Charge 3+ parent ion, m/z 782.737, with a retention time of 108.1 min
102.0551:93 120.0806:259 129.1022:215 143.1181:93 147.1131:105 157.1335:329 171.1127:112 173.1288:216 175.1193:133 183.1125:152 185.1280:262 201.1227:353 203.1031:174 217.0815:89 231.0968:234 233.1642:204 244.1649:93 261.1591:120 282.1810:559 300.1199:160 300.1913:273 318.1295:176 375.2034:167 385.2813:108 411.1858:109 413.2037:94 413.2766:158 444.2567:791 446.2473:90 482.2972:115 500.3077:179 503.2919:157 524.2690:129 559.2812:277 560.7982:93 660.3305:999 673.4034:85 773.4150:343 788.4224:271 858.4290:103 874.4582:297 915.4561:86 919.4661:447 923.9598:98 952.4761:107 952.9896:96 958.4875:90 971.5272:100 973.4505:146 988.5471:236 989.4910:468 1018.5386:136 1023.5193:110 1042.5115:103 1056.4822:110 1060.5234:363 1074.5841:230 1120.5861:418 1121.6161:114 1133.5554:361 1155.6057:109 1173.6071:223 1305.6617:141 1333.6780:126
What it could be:
1) VTVISPGTTTSELADTITDPTAR | almost certain
PTMs: none | Formula: C99H168N26O39 | Intensity explained: 54% | Bonds covered: 13 of 22 | Residues the ladder does not order: V1-T2, P6-E12, P20-A22
Fragment matches: 102.06 is imm(E), 157.13 is int. LA-CO, 173.13 is a2, 175.12 is y1, 183.11 is b2-H2O, 185.13 is int. LA, 201.12 is b2, 203.10 is int. TT, 217.08 is int. SE, 282.18 is b3-H2O, 300.19 is b3, 385.28 is a4, 413.28 is b4, 444.26 is y4, 482.30 is b5-H2O, 500.31 is b5, 559.28 is y5, 660.33 is y6, 773.42 is y7, 874.46 is y8, 923.96 is y18 2+, 989.49 is y9, 1042.51 is y10-H2O, 1060.52 is y10, 1155.61 is b12-H2O, 1173.61 is b12
Probably co-isolated: TESIDVMDAVGSAIR, charge 2, m/z 782.39; its peaks: 231.10 is b2, 318.13 is b3, 503.29 is y5, 673.40 is y7, 788.42 is y8, 919.47 is y9, 1018.54 is y10, 1133.56 is y11, 1333.68 is y13

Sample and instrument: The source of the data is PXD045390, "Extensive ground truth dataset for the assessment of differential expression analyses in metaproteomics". The digest was prepared with trypsin. Spectra were recorded on Orbitrap Exploris 480 using HCD fragmentation.